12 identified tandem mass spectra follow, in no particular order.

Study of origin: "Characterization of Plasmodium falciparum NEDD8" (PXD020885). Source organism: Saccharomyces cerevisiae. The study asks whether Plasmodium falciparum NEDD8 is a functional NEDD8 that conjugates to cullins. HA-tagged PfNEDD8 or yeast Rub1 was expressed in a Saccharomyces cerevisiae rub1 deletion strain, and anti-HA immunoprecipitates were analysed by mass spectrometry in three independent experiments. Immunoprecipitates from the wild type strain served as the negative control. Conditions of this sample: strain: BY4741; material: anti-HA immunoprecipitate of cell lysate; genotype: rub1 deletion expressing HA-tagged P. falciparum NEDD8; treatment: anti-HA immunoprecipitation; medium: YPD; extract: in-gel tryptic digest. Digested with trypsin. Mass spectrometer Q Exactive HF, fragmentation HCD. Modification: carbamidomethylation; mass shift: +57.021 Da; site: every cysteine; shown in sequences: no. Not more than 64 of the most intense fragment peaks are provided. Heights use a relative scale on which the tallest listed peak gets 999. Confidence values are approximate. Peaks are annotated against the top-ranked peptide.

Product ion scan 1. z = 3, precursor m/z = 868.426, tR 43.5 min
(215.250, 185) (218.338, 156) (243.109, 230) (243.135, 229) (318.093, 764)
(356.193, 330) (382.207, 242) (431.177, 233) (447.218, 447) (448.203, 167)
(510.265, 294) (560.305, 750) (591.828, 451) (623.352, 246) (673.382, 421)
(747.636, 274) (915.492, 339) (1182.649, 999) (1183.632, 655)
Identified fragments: y4 447.218 | y5 +L 560.305 | y6 +I 673.382 | y8 +NQ 915.492 | y11 +PGI 1182.649 | y11(2+) 591.828 | b3 +SDD 318.093 | b4 +L 431.177 | int(NQ) 243.109 | int(LE) 243.135 | int(INQ) 356.193 | int(PGIN) 382.207 | int(PGINQ) 510.265 | int(PGINQI) 623.352
Interpretation: SDDLEATWNFIEPGINQILGNEK (confidence 90%)
Modified residues: none | Chemical formula: C115H175N29O40 | Intensity explained: 81% | Backbone bonds with an ion: 7 of 22 | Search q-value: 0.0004 | Protein match: Cell division control protein 53 (CDC53, Q12018)

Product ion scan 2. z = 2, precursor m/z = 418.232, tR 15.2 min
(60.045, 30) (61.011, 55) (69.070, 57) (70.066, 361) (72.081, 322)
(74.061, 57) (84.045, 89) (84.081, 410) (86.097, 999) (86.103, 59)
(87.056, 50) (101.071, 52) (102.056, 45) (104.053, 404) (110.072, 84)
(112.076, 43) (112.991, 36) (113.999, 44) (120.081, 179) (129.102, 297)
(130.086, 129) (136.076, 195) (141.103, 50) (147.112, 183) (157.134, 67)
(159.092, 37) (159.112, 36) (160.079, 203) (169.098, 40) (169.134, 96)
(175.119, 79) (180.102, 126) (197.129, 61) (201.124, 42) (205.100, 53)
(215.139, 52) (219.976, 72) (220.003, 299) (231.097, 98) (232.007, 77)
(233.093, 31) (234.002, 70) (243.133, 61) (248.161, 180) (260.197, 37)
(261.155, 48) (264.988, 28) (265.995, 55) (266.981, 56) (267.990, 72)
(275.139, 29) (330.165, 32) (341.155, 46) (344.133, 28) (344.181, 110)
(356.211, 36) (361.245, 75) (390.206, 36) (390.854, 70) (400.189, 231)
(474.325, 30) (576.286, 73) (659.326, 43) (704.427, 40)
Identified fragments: y1 +K 147.112 | y2 +T 248.161 | y3 +I 361.245 | y4 +I 474.325 | y6 +TE 704.427 | b2 +MT 233.093 | y1-H2O 129.102 | y1-NH3 130.086 | b3-H2O 344.133 | a2 205.100 | int(TEI) 344.181 | imm(T) 74.061 | imm(E-H2O) 84.045 | imm(K-NH3) 84.081 | imm(L/I) 86.097 | imm(E) 102.056 | imm(M) 104.053
Interpretation: MTEIITK (confidence 99%)
Modified residues: none | Chemical formula: C36H66N8O12S | Intensity explained: 44% | Backbone bonds with an ion: 6 of 6 | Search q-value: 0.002 | Protein match: Midasin (MDN1, Q12019)

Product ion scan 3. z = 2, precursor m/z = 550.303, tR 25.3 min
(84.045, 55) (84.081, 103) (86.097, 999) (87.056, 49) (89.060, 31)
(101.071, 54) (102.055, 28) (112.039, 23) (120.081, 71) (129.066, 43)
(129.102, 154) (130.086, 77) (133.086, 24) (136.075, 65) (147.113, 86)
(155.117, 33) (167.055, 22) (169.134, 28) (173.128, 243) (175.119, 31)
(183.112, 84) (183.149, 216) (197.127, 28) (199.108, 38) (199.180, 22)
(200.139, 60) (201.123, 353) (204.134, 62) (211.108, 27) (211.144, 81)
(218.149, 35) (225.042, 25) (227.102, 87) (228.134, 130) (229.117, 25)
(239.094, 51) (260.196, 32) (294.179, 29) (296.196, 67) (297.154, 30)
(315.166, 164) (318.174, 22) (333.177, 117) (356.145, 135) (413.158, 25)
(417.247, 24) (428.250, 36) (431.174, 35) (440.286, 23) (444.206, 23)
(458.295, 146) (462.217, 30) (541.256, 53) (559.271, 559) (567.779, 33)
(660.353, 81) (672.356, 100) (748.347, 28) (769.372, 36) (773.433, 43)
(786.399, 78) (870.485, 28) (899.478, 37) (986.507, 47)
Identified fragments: y1 +K 147.113 | y2 +G 204.134 | y3 +E 333.177 | y4 +E 462.217 | y5 +P 559.271 | y6 +L 672.356 | y7 +N 786.399 | y8 +L 899.478 | y9 +S 986.507 | b2 +LS 201.123 | b4 +LN 428.250 | y1-H2O 129.102 | y1-NH3 130.086 | y3-H2O 315.166 | y4-H2O 444.206 | y5-H2O 541.256 | y7-NH3 769.372 | b2-H2O 183.112 | b3-H2O 296.196 | a2 173.128 | int(LP-CO) 183.149 | int(PE-CO) 199.108 | int(LN-CO) 200.139 | int(LP) 211.144 | int(PE) 227.102 | int(LN) 228.134 | int(PEE) 356.145 | imm(E-H2O) 84.045 | imm(K-NH3) 84.081 | imm(L/I) 86.097 | imm(N) 87.056 | imm(E) 102.055
Interpretation: LSLNLPEEGK (confidence 99%)
Modified residues: none | Chemical formula: C48H82N12O17 | Intensity explained: 78% | Backbone bonds with an ion: 9 of 9 | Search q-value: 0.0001 | Protein match: 3-isopropylmalate dehydrogenase (LEU2, P04173)

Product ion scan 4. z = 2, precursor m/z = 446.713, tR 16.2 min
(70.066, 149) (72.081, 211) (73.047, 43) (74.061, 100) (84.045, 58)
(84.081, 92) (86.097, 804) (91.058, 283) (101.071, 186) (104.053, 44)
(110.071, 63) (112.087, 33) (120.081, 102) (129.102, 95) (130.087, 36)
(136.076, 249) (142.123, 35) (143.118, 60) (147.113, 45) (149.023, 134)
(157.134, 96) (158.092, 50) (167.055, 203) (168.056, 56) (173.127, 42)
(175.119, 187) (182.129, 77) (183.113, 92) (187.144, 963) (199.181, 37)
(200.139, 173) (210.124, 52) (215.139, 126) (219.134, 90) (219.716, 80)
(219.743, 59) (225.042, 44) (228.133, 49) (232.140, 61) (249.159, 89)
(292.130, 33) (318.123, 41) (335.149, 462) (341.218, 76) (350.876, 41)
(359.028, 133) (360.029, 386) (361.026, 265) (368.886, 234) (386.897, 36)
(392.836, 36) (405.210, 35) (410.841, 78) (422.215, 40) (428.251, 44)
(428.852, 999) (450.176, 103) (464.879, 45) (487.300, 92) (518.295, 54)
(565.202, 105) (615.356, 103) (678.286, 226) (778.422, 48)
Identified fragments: y1 +R 175.119 | y2 +C 335.149 | y3 +D 450.176 | y4 +D 565.202 | y5 +L 678.286 | b2 +TL 215.139 | y1-NH3 158.092 | y2-NH3 318.123 | a1 74.061 | a2 187.144 | imm(L/I) 86.097 | imm(R-NH3) 112.087
Interpretation: TLLDDCR (confidence 99%)
Modified residues: only the fixed ones | Chemical formula: C35H61N11O14S | Intensity explained: 35% | Backbone bonds with an ion: 5 of 6 | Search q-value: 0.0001

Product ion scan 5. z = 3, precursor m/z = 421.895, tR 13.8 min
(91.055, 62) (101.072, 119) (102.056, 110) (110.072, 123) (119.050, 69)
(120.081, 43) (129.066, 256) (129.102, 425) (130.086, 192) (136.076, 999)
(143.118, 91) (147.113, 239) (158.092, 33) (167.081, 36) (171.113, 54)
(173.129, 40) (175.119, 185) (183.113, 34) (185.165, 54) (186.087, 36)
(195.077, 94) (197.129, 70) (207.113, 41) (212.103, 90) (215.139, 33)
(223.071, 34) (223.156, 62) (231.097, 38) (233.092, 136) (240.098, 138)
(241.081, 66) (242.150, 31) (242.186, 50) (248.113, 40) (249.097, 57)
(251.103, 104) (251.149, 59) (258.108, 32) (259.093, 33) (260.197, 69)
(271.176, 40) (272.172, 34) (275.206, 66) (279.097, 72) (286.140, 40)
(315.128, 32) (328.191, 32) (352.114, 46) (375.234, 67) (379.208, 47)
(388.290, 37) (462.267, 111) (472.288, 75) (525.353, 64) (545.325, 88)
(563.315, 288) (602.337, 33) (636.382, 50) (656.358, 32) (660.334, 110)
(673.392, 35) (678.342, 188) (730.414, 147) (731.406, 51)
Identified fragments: y1 +K 147.113 | y2 +K 275.206 | y3 +I 388.290 | y4 +H 525.353 | b2 +[-17.0265]-QQ 240.098 | y1-H2O 129.102 | y1-NH3 130.086 | y5-NH3 636.382 | y6-NH3(2+) 375.234 | b2-NH3 223.071 | b3-NH3 352.114 | a2 212.103 | imm(Q) 101.072 | imm(E) 102.056 | imm(H) 110.072
Interpretation: [-17.0265]-QQEEIQHIKK (confidence 99%)
Modified residues: cyclisation to pyroglutamate on the N-terminus | Chemical formula: C55H90N16O18 | Intensity explained: 29% | Backbone bonds with an ion: 5 of 9 | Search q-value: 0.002 | Protein match: ABC transporter ATP-binding protein ARB1 (ARB1, P40024)

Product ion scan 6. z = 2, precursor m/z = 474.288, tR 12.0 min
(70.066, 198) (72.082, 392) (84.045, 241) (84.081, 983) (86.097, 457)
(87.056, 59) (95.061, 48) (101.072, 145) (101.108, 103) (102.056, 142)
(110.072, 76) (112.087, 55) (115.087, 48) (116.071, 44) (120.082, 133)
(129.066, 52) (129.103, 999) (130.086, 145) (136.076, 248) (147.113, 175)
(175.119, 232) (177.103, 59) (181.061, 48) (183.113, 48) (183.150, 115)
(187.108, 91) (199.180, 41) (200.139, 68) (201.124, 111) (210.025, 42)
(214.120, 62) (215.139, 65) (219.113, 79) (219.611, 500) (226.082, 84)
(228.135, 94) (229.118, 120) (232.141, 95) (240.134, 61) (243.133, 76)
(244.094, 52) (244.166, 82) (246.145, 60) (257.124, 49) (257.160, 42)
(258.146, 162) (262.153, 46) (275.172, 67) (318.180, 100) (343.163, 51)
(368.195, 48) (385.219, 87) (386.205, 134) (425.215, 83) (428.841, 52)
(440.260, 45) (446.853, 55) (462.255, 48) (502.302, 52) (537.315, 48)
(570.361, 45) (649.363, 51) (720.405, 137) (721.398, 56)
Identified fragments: y1 +K 147.113 | y2 +Q 275.172 | y4 +VQ 502.302 | y5 +F 649.363 | y6 +A 720.405 | y1-H2O 129.103 | y1-NH3 130.086 | y2-H2O 257.160 | y2-NH3 258.146 | y3-H2O 385.219 | y3-NH3 386.205 | a1 101.108 | imm(V) 72.082 | imm(Q-NH3) 84.045 | imm(K-NH3) 84.081 | imm(Q) 101.072 | imm(F) 120.082
Interpretation: KVAFVQQK (confidence 99%)
Modified residues: none | Chemical formula: C44H74N12O11 | Intensity explained: 48% | Backbone bonds with an ion: 5 of 7 | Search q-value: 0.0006 | Protein match: Nucleolar protein 12 (NOP12, Q08208)

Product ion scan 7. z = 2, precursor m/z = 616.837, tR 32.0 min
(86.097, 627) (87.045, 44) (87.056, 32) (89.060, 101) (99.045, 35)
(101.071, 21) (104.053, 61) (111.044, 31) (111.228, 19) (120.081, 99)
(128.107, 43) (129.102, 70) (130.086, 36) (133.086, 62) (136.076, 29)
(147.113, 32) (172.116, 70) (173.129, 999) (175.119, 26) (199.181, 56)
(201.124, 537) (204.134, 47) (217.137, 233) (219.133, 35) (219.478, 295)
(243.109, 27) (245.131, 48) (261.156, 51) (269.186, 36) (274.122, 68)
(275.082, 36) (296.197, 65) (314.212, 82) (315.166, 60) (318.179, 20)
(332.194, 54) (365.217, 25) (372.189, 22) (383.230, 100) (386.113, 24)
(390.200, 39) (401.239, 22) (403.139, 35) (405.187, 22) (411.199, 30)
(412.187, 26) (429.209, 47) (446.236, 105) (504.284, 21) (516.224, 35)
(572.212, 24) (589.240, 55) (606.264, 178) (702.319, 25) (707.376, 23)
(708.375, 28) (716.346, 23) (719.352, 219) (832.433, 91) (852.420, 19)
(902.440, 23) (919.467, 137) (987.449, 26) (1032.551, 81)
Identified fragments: y1 +K 147.113 | y2 +G 204.134 | y3 +Q 332.194 | y4 +N 446.236 | y5 +C 606.264 | y6 +L 719.352 | y7 +I 832.433 | y8 +S 919.467 | y9 +L 1032.551 | b2 +SI 201.124 | b3 +L 314.212 | b4 +S 401.239 | y1-H2O 129.102 | y1-NH3 130.086 | y3-NH3 315.166 | y4-NH3 429.209 | y5-NH3 589.240 | y6-NH3 702.319 | y8-NH3 902.440 | b3-H2O 296.197 | b4-H2O 383.230 | a2 173.129 | int(NQ) 243.109 | int(LC) 274.122 | int(CN) 275.082 | int(CNQ) 403.139 | int(LCNQ) 516.224 | imm(L/I) 86.097 | imm(N) 87.056 | imm(Q) 101.071
Interpretation: SILSILCNQGK (confidence 99%)
Modified residues: only the fixed ones | Chemical formula: C52H93N15O17S | Intensity explained: 69% | Backbone bonds with an ion: 9 of 10 | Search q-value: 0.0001 | Protein match: F-box protein DAS1 (DAS1, P47005)

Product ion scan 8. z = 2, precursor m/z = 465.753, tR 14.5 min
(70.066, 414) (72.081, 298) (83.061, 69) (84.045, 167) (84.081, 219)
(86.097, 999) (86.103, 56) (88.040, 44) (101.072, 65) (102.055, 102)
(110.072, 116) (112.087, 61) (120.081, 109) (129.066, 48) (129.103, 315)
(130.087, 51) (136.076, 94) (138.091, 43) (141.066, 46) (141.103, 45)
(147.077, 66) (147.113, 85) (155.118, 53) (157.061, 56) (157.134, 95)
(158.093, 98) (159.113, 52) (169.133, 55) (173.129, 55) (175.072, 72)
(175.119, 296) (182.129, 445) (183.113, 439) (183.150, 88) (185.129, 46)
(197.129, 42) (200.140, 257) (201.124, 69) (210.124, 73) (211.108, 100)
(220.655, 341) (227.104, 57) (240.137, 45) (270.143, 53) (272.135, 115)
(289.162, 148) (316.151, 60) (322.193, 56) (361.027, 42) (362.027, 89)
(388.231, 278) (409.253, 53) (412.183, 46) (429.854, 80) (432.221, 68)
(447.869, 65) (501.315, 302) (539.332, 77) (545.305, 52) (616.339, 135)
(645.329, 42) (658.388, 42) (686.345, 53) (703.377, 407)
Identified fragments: y1 +R 175.119 | y2 +N 289.162 | y3 +V 388.231 | y4 +I 501.315 | y5 +D 616.339 | y6 +S 703.377 | y1-NH3 158.093 | y2-NH3 272.135 | y6-NH3 686.345 | b2-H2O 210.124 | b2-NH3 211.108 | b4-H2O 412.183 | a1 101.072 | a2 200.140 | int(SDI) 316.151 | imm(V) 72.081 | imm(Q-NH3) 84.045 | imm(L/I) 86.097 | imm(D) 88.040 | imm(R-NH3) 112.087
Interpretation: QVSDIVNR (confidence 99%)
Modified residues: none | Chemical formula: C38H67N13O14 | Intensity explained: 46% | Backbone bonds with an ion: 6 of 7 | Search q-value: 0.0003 | Protein match: Phosphatidylethanolamine N-methyltransferase (CHO2, P05374)

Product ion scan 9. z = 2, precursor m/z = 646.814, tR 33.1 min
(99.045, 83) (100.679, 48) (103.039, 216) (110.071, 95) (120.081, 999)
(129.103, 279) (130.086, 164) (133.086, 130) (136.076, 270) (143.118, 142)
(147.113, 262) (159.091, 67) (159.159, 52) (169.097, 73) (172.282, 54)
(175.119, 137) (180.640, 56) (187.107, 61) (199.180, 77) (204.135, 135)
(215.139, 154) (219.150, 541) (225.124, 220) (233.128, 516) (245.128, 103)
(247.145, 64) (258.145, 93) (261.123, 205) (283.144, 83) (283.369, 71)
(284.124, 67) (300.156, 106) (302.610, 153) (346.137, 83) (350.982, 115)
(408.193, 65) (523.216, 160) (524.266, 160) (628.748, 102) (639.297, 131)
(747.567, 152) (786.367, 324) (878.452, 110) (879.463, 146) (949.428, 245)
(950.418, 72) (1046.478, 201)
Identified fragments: y1 +K 147.113 | y4 +TFE 524.266 | y5 +D 639.297 | y6 +F 786.367 | y7 +Y 949.428 | y8 +P 1046.478 | b2 +FV 247.145 | y1-H2O 129.103 | y1-NH3 130.086 | y2-H2O 258.145 | a2 219.150 | int(PY-CO) 233.128 | int(PY) 261.123 | int(PYF) 408.193 | int(PYFD) 523.216 | imm(F) 120.081 | imm(Y) 136.076
Interpretation: FVPYFDTFEK (confidence 99%)
Modified residues: none | Chemical formula: C65H85N11O17 | Intensity explained: 60% | Backbone bonds with an ion: 6 of 9 | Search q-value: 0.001 | Protein match: Ribosome biogenesis protein BMS1 (BMS1, Q08965)

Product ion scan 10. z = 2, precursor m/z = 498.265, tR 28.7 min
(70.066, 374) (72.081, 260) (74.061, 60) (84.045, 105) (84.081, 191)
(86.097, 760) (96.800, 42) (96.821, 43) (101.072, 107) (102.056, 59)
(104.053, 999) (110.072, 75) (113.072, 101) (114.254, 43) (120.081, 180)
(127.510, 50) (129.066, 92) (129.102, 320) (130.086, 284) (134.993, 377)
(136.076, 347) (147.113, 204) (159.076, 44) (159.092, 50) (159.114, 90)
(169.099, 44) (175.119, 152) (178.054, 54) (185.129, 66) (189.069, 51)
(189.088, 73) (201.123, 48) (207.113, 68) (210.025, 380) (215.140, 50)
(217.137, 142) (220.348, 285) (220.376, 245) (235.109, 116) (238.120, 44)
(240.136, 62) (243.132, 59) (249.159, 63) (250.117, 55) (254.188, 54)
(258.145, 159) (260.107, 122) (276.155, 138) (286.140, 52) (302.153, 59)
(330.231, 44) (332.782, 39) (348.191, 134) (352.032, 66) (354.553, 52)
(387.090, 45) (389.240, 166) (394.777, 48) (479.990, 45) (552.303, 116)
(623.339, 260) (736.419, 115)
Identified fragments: y1 +K 147.113 | y2 +E 276.155 | y3 +L 389.240 | y4 +Y 552.303 | y5 +A 623.339 | y6 +L 736.419 | b2 +AG 129.066 | b3 +M 260.107 | y1-H2O 129.102 | y1-NH3 130.086 | y2-H2O 258.145 | a2 101.072 | int(LA) 185.129 | int(GM) 189.069 | int(AY-CO) 207.113 | int(LE-CO) 215.140 | int(AY) 235.109 | int(LE) 243.132 | int(GML) 302.153 | int(LAY) 348.191 | imm(E-H2O) 84.045 | imm(K-NH3) 84.081 | imm(L/I) 86.097 | imm(E) 102.056 | imm(M) 104.053 | imm(Y) 136.076
Interpretation: AGMLAYLEK (confidence 99%)
Modified residues: none | Chemical formula: C45H74N10O13S | Intensity explained: 57% | Backbone bonds with an ion: 7 of 8 | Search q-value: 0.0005 | Protein match: Myosin-2 (MYO2, P19524)

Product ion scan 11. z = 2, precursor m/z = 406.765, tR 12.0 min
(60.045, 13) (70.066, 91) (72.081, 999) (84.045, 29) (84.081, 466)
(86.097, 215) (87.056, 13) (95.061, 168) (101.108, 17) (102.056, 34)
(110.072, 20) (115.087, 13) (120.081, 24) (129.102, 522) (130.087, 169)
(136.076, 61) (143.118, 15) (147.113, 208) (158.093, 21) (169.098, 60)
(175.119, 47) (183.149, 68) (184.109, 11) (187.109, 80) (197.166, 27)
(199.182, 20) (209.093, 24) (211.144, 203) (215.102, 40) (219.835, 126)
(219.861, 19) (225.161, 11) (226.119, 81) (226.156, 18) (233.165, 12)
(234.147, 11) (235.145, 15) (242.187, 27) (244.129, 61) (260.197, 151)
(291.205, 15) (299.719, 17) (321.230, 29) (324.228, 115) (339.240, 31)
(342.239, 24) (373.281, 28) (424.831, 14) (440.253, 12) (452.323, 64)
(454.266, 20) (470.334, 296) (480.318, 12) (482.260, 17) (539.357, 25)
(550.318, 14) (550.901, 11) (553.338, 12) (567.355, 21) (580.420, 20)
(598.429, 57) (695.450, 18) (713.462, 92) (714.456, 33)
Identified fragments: y1 +K 147.113 | y2 +L 260.197 | y3 +L 373.281 | y4 +P 470.334 | y5 +K 598.429 | y5(2+) 299.719 | y6 +D 713.462 | b2 +VD 215.102 | b4 +KP 440.253 | b5 +L 553.338 | y1-H2O 129.102 | y1-NH3 130.087 | y2-H2O 242.187 | y4-H2O 452.323 | y5-NH3(2+) 291.205 | y6-H2O 695.450 | a2 187.109 | int(PL-CO) 183.149 | int(PL) 211.144 | int(KP) 226.156 | int(DK) 244.129 | int(PLL) 324.228 | int(KPL) 339.240 | int(DKPL) 454.266 | imm(P) 70.066 | imm(V) 72.081 | imm(K-NH3) 84.081 | imm(L/I) 86.097 | imm(K) 101.108
Interpretation: VDKPLLK (confidence 99%)
Modified residues: none | Chemical formula: C38H69N9O10 | Intensity explained: 79% | Backbone bonds with an ion: 6 of 6 | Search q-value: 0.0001 | Protein match: Large ribosomal subunit protein uL2B (RPL2B, P0CX46)

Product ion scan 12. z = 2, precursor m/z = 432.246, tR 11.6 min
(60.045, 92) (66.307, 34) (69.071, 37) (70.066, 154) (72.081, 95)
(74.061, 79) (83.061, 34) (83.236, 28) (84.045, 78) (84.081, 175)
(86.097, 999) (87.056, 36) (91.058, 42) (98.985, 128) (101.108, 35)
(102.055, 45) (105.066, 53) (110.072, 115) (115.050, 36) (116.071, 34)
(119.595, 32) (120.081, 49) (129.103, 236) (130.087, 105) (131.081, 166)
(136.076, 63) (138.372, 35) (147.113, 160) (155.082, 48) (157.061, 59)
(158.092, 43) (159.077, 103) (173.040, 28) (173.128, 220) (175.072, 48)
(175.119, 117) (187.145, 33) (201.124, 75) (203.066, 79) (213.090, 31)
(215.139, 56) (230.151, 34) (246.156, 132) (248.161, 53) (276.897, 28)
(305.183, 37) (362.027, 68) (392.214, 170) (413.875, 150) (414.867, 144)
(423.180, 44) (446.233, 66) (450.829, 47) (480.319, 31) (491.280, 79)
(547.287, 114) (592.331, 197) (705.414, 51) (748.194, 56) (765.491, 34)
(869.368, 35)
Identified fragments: y1 +K 147.113 | y2 +T 248.161 | y3 +G 305.183 | y4 +S 392.214 | y5 +V 491.280 | y6 +T 592.331 | y7 +I 705.414 | b2 +AS 159.077 | y1-H2O 129.103 | y1-NH3 130.087 | y2-H2O 230.151 | a2 131.081 | imm(S) 60.045 | imm(V) 72.081 | imm(T) 74.061 | imm(K-NH3) 84.081 | imm(L/I) 86.097 | imm(K) 101.108
Interpretation: ASITVSGTK (confidence 99%)
Modified residues: none | Chemical formula: C36H66N10O14 | Intensity explained: 50% | Backbone bonds with an ion: 7 of 8 | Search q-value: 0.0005 | Protein match: RNA-binding protein SRO9 (SRO9, P25567)